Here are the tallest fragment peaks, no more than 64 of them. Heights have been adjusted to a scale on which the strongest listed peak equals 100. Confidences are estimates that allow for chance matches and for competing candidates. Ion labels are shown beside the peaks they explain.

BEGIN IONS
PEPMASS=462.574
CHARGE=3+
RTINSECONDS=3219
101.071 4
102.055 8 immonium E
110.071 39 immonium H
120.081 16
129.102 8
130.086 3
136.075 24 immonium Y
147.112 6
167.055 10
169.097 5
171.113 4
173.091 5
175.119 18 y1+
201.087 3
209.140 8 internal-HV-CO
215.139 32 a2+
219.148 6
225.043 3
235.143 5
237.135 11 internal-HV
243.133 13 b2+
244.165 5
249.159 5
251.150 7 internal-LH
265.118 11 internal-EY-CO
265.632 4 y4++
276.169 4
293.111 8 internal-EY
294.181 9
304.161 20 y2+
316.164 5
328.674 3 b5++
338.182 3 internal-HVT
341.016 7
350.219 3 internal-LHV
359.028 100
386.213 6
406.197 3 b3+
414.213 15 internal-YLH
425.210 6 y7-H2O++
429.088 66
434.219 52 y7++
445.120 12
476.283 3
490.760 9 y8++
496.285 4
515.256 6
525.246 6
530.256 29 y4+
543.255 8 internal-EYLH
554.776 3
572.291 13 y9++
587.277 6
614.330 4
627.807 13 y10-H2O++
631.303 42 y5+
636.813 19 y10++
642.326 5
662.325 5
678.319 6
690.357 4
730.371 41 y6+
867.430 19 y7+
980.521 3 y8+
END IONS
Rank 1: IEYLHVTPEER (prob. 0.99)
Backbone bonds with an ion: 9 of 10; Measured neutral mass: 1384.700 Da; Order not fixed by the main ion series: P8-E9

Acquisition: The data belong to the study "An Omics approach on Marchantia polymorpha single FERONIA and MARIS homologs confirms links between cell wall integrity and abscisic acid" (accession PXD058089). Organism: Marchantia polymorpha. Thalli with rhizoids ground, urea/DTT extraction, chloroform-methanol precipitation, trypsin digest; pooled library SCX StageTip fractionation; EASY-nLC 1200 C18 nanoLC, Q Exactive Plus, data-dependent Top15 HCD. Sample conditions: run type: fraction series; material: thallus with rhizoids; pooled conditions: Tak-1, Tak-2, Mpfer-1, Mpmri-1; extract: strong cation exchange fractionation; fraction: SCX fraction 8. The digesting enzyme was trypsin. Acquisition: HCD on Q Exactive Plus.